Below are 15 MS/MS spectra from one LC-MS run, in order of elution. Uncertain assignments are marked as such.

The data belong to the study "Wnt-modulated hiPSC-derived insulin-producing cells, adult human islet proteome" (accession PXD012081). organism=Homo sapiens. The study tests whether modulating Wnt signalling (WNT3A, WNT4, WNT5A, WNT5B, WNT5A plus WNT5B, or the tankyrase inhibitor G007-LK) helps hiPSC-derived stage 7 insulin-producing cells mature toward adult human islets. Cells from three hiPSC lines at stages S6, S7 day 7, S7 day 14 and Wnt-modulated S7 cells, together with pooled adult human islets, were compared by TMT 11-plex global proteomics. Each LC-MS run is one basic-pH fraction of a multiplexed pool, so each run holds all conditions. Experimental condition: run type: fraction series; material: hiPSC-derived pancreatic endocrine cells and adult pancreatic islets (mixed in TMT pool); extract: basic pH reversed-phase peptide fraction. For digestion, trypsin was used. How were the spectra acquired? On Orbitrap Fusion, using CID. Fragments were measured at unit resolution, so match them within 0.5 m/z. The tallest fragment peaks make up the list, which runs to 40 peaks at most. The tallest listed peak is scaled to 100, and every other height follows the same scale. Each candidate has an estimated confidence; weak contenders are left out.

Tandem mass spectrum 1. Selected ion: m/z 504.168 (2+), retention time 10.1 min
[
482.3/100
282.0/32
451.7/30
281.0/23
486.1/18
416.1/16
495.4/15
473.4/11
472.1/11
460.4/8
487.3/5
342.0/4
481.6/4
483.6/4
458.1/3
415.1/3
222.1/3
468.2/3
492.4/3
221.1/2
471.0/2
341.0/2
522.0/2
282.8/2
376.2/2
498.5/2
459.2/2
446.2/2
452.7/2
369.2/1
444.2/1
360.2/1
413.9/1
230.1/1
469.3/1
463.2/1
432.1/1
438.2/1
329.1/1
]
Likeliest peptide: unassigned

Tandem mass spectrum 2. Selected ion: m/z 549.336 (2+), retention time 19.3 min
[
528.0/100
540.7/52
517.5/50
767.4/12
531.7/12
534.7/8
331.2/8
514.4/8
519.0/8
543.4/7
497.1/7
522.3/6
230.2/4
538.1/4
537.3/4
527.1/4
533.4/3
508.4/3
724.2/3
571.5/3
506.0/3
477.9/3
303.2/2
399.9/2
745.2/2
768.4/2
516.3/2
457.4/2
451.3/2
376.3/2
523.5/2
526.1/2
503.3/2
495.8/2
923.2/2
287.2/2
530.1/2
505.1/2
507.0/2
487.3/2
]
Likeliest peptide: no confident match

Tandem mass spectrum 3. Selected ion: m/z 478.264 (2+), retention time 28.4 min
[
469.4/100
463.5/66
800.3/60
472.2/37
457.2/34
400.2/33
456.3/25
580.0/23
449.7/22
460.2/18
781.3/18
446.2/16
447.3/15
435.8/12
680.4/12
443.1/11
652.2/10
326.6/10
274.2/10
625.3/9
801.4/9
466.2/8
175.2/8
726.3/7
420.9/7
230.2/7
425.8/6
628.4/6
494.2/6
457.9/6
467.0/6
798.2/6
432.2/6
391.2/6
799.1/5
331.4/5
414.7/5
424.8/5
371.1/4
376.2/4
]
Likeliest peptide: no reliable match

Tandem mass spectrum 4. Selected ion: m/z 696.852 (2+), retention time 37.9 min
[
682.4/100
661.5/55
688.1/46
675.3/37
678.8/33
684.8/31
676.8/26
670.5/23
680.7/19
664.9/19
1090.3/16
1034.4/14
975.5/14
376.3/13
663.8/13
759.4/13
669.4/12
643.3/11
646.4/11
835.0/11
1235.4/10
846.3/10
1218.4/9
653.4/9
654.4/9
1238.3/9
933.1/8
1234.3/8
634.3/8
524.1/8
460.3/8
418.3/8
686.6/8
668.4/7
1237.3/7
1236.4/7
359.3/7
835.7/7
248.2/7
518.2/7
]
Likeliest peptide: no peptide assigned

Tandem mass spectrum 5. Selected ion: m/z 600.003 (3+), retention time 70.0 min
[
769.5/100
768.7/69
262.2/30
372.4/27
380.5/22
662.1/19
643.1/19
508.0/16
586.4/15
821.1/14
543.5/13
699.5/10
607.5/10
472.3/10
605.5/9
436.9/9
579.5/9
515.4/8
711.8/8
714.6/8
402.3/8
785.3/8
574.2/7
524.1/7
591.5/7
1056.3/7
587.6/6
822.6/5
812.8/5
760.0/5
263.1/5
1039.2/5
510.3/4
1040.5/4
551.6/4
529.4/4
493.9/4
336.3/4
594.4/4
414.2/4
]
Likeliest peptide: [Acetyl]-MAAARRLMALAAGISPR, probability 35%; something unlisted, probability 65%
Peak annotations:
[
769.5/100 "n/a"
768.7/69 "y15-H2O^2"
262.2/30 "n/a"
372.4/27 "n/a"
380.5/22 "n/a"
662.1/19 "n/a"
643.1/19 "n/a"
508.0/16 "b9^2"
586.4/15 "n/a"
821.1/14 "n/a"
543.5/13 "b5"
699.5/10 "b6"
607.5/10 "n/a"
472.3/10 "y4 or b8^2"
605.5/9 "n/a"
436.9/9 "n/a"
579.5/9 "n/a"
515.4/8 "a5"
711.8/8 "b14-H2O^2 or b14-NH3^2"
714.6/8 "n/a"
402.3/8 "n/a"
785.3/8 "n/a"
574.2/7 "n/a"
524.1/7 "n/a"
591.5/7 "n/a"
1056.3/7 "n/a"
587.6/6 "n/a"
822.6/5 "n/a"
812.8/5 "n/a"
760.0/5 "n/a"
263.1/5 "n/a"
1039.2/5 "n/a"
510.3/4 "n/a"
1040.5/4 "n/a"
551.6/4 "n/a"
529.4/4 "y5"
493.9/4 "y10^2"
336.3/4 "y7^2"
594.4/4 "prec-H2O^3"
414.2/4 "n/a"
]

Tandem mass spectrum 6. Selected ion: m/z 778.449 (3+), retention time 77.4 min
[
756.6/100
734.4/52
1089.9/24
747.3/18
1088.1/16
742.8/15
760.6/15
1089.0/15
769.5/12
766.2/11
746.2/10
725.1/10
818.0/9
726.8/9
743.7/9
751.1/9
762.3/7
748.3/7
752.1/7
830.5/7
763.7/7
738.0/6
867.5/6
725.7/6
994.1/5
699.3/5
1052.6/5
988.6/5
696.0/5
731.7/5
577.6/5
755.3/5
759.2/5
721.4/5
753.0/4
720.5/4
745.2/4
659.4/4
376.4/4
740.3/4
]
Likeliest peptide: unassigned

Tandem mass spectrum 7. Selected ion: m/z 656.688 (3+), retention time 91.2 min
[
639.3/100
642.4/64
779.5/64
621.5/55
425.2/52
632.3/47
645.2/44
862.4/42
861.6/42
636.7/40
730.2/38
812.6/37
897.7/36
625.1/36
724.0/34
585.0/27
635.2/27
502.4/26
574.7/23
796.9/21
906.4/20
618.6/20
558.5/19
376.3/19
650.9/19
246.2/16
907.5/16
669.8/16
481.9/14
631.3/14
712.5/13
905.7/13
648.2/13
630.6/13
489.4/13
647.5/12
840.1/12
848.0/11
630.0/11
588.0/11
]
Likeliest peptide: [TMT6plex]-DHQLLEPIRDFEAR, probability 50%; something unlisted, probability 50%
Peak annotations:
[
639.3/100 "n/a"
642.4/64 "n/a"
779.5/64 "n/a"
621.5/55 "n/a"
425.2/52 "n/a"
632.3/47 "n/a"
645.2/44 "n/a"
862.4/42 "b12^2"
861.6/42 "n/a"
636.7/40 "n/a"
730.2/38 "n/a"
812.6/37 "y13^2"
897.7/36 "b13^2"
625.1/36 "n/a"
724.0/34 "b10^2"
585.0/27 "n/a"
635.2/27 "n/a"
502.4/26 "y8^2"
574.7/23 "n/a"
796.9/21 "n/a"
906.4/20 "y7"
618.6/20 "n/a"
558.5/19 "n/a"
376.3/19 "n/a"
650.9/19 "prec-H2O^3"
246.2/16 "y2"
907.5/16 "n/a"
669.8/16 "n/a"
481.9/14 "n/a"
631.3/14 "n/a"
712.5/13 "n/a"
905.7/13 "n/a"
648.2/13 "n/a"
630.6/13 "n/a"
489.4/13 "n/a"
647.5/12 "n/a"
840.1/12 "n/a"
848.0/11 "n/a"
630.0/11 "n/a"
588.0/11 "n/a"
]

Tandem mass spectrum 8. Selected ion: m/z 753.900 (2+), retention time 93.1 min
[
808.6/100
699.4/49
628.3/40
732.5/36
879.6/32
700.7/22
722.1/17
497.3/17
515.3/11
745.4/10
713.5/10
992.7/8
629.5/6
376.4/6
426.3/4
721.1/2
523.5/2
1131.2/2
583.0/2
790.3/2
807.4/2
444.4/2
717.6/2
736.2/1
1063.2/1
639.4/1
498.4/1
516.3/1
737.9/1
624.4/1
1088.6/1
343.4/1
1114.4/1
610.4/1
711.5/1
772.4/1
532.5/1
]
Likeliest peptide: unknown

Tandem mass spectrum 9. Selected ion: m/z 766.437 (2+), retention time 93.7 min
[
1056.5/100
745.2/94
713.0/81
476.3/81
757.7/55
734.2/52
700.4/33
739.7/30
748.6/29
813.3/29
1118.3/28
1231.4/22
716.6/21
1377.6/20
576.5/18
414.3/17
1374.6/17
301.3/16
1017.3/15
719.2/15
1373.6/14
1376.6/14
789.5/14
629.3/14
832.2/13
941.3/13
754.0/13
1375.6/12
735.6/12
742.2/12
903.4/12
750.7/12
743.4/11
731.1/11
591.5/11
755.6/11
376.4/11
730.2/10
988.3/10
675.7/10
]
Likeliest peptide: no reliable match

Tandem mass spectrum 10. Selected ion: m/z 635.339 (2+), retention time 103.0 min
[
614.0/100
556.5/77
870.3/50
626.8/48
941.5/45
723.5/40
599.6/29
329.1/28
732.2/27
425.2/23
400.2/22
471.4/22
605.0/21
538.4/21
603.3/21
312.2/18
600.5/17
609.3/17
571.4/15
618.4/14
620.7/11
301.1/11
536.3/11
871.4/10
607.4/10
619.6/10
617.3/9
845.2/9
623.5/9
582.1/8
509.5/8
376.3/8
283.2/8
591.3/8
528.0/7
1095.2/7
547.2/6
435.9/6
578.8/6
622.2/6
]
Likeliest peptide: no peptide assigned

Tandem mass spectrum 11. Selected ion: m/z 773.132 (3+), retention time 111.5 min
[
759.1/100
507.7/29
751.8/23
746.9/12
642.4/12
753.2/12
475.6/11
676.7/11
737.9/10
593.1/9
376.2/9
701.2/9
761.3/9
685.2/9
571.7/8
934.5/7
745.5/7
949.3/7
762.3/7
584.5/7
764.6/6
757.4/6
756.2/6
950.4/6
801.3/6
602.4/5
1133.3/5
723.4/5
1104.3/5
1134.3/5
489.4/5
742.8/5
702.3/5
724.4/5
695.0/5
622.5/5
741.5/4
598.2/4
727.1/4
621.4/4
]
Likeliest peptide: no reliable match

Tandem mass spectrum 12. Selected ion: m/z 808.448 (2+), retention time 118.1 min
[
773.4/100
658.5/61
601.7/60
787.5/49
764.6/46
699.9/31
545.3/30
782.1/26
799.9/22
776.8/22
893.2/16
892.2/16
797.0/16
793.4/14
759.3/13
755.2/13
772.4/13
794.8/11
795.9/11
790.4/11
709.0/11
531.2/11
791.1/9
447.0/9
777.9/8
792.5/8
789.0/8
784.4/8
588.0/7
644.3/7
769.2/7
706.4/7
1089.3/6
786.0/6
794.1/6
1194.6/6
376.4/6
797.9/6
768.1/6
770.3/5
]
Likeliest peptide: no peptide assigned

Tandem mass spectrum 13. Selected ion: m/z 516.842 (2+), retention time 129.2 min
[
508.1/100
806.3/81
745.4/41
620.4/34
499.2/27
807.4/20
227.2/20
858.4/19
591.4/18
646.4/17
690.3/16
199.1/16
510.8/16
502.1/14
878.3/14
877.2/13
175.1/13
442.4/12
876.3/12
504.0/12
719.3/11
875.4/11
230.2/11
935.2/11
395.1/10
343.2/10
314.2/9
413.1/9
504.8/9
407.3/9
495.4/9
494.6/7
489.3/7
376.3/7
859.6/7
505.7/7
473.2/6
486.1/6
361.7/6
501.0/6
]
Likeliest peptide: [TMT6plex]-LVGFVIR, probability 75%; [TMT6plex]-LVGFVLR, probability 10%; something unlisted, probability 15%
I/L variants: identical fragment masses.
Peak annotations under the best match:
[
508.1/100 "prec-H2O^2"
806.3/81 "n/a"
745.4/41 "b5"
620.4/34 "n/a"
499.2/27 "b3"
807.4/20 "n/a"
227.2/20 "n/a"
858.4/19 "b6"
591.4/18 "y5"
646.4/17 "b4"
690.3/16 "y6"
199.1/16 "n/a"
510.8/16 "n/a"
502.1/14 "n/a"
878.3/14 "n/a"
877.2/13 "n/a"
175.1/13 "y1"
442.4/12 "b2"
876.3/12 "n/a"
504.0/12 "n/a"
719.3/11 "n/a"
875.4/11 "n/a"
230.2/11 "n/a"
935.2/11 "n/a"
395.1/10 "n/a"
343.2/10 "b1"
314.2/9 "n/a"
413.1/9 "n/a"
504.8/9 "n/a"
407.3/9 "n/a"
495.4/9 "n/a"
494.6/7 "n/a"
489.3/7 "n/a"
376.3/7 "n/a"
859.6/7 "n/a"
505.7/7 "n/a"
473.2/6 "n/a"
486.1/6 "n/a"
361.7/6 "n/a"
501.0/6 "n/a"
]

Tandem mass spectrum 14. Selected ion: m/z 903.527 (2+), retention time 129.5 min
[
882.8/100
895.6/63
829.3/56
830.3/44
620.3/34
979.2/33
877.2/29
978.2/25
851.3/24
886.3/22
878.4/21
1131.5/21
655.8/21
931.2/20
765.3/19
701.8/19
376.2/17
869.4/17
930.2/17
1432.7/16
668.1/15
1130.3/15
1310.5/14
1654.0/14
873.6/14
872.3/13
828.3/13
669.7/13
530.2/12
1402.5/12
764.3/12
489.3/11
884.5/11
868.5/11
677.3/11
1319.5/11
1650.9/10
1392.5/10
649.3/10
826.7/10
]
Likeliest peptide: unassigned

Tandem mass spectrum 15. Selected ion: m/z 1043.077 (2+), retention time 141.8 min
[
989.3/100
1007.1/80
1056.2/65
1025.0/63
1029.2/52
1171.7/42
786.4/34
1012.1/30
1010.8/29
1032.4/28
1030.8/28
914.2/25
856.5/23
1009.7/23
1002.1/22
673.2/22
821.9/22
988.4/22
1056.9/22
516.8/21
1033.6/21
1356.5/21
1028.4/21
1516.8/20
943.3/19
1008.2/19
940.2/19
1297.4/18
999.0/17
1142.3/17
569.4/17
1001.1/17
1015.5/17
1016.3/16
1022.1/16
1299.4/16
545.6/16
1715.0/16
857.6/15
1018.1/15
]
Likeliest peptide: unassigned